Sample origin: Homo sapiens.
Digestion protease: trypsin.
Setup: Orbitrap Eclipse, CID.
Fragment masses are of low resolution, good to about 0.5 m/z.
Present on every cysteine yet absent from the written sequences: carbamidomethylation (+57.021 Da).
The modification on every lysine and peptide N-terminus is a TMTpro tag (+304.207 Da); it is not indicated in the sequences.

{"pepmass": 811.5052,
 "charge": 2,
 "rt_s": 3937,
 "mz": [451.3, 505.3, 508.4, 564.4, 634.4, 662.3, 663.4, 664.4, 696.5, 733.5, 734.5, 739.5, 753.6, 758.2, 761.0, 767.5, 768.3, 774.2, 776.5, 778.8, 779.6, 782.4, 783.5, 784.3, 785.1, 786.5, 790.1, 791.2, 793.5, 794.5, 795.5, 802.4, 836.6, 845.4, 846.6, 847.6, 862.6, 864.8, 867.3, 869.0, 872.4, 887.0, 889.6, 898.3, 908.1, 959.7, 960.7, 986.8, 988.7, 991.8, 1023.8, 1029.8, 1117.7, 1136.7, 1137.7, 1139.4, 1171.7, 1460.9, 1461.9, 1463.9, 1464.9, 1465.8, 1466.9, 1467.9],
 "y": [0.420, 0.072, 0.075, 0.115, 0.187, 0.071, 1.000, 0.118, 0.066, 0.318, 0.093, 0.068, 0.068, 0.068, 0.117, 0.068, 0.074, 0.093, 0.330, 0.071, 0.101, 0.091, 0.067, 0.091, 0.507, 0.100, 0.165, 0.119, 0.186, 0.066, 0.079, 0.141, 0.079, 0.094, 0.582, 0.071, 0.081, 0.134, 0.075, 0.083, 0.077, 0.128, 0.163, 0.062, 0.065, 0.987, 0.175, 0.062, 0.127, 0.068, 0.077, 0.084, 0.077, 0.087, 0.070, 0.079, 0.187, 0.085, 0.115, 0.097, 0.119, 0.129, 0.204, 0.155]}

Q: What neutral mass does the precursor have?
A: 1620.996 Da, the result of (m/z minus 1.00728) times 2.

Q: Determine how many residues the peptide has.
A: A total of 9 residues.

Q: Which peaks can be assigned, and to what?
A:
451.3 → y1 +K
663.4 → y3 +PD
776.5 → y4 +L
889.6 → y5 +L
988.7 → y6 +V
1117.7 → y7 +E
505.3 → b2 +TV
634.4 → b3 +E
733.5 → b4 +V
846.6 → b5 +L
959.7 → b6 +L
1171.7 → b8 +PD
802.4 → precursor-H2O++
664.4 → y3 isotope
734.5 → b4 isotope
847.6 → b5 isotope
960.7 → b6 isotope

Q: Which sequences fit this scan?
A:
  TVEVLLPDK [very high]

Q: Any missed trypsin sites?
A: No site was missed.

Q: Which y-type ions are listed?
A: y1, y3, y4, y5, y6 and y7.

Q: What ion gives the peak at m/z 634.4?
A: The m/z 634.4 peak is b3, meaning the first 3 residues (TVE), charge 1+.